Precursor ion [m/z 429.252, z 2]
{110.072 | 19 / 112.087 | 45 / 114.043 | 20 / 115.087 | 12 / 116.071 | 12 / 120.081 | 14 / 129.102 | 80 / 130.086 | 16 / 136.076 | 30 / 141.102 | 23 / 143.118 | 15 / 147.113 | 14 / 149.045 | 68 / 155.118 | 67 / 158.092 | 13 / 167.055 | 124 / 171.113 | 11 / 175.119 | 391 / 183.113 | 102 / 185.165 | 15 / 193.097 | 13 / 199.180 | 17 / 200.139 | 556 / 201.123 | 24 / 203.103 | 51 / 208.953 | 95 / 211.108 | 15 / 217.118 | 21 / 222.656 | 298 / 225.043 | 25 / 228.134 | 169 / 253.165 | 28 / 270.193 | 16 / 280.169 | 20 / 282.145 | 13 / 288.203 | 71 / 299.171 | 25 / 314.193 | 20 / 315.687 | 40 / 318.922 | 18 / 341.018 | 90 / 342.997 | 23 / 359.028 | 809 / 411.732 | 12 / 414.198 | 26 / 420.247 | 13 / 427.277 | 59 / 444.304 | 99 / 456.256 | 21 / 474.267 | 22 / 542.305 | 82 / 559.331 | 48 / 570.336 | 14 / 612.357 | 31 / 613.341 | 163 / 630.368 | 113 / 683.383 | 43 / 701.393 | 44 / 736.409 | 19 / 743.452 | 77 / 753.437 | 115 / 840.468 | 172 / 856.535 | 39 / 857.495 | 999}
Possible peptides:
1. NLADLRR 98%
Modified residues: none; Formula: C35H64N14O11; Calculated monoisotopic mass: 856.4879 Da; Neutral mass: 856.489 Da
Fragment assignments:
- 112.09: immonium R-NH3
- 158.09: y1-NH3
- 175.12: y1
- 200.14: a2
- 211.11: b2-NH3
- 228.13: b2
- 280.17: y4 2+
- 282.15: b3-NH3
- 299.17: b3
- 314.19: y2-NH3
- 315.69: y5 2+
- 414.20: b4
- 420.25: precursor-H2O 2+
- 427.28: y3-NH3
- 444.30: y3
- 456.26: internal-ADLR
- 542.31: y4-NH3
- 559.33: y4
- 612.36: y5-H2O
- 613.34: y5-NH3
- 630.37: y5
- 683.38: b6
- 743.45: y6
- 857.50: precursor

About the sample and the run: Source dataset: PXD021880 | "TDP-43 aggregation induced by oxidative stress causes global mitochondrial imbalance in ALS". Species sampled: Mus musculus. Enzymatic digestion was performed using trypsin. Data acquired on Q Exactive HF. Processing: isotope clusters collapsed and converted to charge 1; other peaks left as measured.